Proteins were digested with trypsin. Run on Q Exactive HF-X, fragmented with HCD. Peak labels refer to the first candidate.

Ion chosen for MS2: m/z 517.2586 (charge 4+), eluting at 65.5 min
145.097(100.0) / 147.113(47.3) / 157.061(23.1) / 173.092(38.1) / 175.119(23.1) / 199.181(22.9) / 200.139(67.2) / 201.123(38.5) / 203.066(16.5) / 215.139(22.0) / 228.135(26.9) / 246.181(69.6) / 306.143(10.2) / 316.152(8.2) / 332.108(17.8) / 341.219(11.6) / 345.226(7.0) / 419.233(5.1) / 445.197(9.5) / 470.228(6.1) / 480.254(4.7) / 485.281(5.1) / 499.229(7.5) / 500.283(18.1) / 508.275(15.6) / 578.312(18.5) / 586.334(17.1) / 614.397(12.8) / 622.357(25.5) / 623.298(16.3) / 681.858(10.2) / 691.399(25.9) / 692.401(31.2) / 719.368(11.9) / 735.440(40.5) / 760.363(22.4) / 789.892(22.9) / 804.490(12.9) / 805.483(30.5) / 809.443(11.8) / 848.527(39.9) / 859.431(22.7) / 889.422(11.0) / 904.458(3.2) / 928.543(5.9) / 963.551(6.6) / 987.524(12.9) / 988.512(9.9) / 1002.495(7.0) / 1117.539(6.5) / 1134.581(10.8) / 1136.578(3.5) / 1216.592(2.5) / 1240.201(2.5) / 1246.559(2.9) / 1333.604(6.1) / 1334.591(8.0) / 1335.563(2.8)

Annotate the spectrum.
147.113 → y1 +K
246.181 → y2 +V
508.275 → y4 +FD
623.298 → y5 +D
760.363 → y6 +H
859.431 → y7 +V
987.524 → y8 +K
681.858 → y11^2 +DLF
789.892 → y13^2 +SE
173.092 → b2 +TA
470.228 → b5-18
145.097 → a2
316.152 → int. SDL
332.108 → int. SED
480.254 → int. KVHD
499.229 → int. VHDF

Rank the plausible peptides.
TASDLSEDLFKVHDFDVK
ID confidence: very high, 99%

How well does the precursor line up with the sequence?
From the calculated m/z, 517.2574, an error of +2.4 ppm follows.

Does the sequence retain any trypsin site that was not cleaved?
Missed sites: 1, after K11.

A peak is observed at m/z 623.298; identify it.
The peak at m/z 623.298 is y5: the last 5 residues (DFDVK), charge 1+.

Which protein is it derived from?
RNA polymerase-associated protein RTF1 homolog (Rtf1, A2AQ19), residues 655 to 672.